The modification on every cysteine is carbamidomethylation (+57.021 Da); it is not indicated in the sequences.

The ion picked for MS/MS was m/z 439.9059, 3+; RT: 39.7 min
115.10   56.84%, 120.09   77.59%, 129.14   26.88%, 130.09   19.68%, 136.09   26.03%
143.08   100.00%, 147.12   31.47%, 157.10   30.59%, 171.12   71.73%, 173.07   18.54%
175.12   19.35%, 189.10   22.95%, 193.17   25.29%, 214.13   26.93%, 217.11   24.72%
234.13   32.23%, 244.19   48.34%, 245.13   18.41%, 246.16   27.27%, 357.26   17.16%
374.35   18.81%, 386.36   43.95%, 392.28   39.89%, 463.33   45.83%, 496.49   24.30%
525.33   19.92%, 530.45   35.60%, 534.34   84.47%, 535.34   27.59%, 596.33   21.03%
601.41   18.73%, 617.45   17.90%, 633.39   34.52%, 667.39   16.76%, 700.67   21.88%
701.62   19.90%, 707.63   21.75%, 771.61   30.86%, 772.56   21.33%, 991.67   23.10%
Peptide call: AATGLEAAVAAGTSK (99%)
Modified residues: none
Elemental formula: C55H96N16O21
Theoretical neutral mass: 1316.6936 Da
Explained intensity: 47%
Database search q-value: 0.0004
Protein: Uncharacterized protein (TGME49_248740, S8G0I2)
Protein positions: 440-454
Organism: Toxoplasma gondii
Observed mass: 1316.696 Da
Assigned peaks:
* 115.10 = a2
* 129.14 = y1-H2O
* 143.08 = b2
* 147.12 = y1
* 217.11 = y2-NH3
* 234.13 = y2
* 244.19 = b3
* 392.28 = y4
* 463.33 = y5
* 525.33 = b6-H2O
* 534.34 = y6
* 535.34 = y6 13C
* 596.33 = b7-H2O
* 633.39 = y7
* 667.39 = b8-H2O

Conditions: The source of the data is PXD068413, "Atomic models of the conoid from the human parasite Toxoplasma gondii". Sample: Toxoplasma gondii. The peptides come from proteins digested with trypsin. Acquired on Orbitrap Eclipse. Low-resolution MS/MS; allow 0.5 m/z on fragment masses.